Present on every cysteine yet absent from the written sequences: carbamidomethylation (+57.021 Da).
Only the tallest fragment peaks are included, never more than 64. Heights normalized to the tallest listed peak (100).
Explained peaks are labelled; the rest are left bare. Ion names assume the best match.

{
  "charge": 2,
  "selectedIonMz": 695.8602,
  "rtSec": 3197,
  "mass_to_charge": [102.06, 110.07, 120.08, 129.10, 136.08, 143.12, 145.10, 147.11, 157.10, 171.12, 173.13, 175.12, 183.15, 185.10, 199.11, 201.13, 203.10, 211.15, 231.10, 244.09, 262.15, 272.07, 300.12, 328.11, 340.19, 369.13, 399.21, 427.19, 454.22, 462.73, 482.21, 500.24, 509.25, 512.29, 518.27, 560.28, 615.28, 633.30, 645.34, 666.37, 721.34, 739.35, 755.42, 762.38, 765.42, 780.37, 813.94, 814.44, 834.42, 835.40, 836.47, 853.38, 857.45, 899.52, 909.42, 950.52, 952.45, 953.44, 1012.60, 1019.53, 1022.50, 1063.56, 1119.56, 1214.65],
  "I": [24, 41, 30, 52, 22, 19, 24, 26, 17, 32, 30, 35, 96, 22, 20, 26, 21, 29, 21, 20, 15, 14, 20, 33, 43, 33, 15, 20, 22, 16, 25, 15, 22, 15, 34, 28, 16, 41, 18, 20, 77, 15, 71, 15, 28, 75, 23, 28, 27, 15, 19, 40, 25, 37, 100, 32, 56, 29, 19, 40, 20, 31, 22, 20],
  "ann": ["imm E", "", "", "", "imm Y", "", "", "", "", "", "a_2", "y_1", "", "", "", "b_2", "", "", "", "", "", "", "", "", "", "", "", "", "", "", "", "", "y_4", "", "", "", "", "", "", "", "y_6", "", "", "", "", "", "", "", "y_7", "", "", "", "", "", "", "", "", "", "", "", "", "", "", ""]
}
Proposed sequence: SLNELIPDGYNR 60%; else other 40%
Observed mass: 1389.706 Da

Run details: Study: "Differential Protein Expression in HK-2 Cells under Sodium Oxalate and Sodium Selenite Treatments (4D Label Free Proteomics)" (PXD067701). The sample is from Homo sapiens. The sample: strain: HK-2; material: cells; treatment: sodium oxalate. The proteins were cleaved with trypsin. Spectra from Q Exactive, fragmentation method HCD.